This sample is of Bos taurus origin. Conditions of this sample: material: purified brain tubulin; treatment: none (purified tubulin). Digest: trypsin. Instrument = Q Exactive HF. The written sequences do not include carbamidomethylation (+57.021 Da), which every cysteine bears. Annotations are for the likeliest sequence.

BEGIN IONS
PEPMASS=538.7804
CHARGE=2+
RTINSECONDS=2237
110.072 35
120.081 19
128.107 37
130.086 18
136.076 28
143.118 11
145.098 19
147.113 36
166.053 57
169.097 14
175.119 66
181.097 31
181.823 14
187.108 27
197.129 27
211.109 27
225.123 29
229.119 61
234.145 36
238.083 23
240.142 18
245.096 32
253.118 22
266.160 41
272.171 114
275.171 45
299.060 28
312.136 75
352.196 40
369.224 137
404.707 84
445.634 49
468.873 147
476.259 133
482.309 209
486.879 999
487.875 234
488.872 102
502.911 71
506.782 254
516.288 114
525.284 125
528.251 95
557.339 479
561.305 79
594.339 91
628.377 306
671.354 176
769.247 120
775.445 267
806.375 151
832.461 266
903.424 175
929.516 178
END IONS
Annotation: 175.12 = y1 +R; 557.34 = y5; 628.38 = y6 +A; 775.45 = y7 +F; 832.46 = y8 +G; 929.52 = y9 +P; 245.10 = b2 +M[Oxidation]P; 181.10 = b2-64; 506.78 = precursor-64^2; 120.08 = Imm-F
Rank 1: M[Oxidation]PGFAPLTAR
How sure: 0.95
Modifications: oxidation on M1
Formula: C48H77N13O13S
Calculated monoisotopic mass: 1075.5485 Da
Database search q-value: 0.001
Precursor neutral mass: 1075.546 Da
Peptide ends: one end was not made by the enzyme
Stretches of unproven order: P6-A9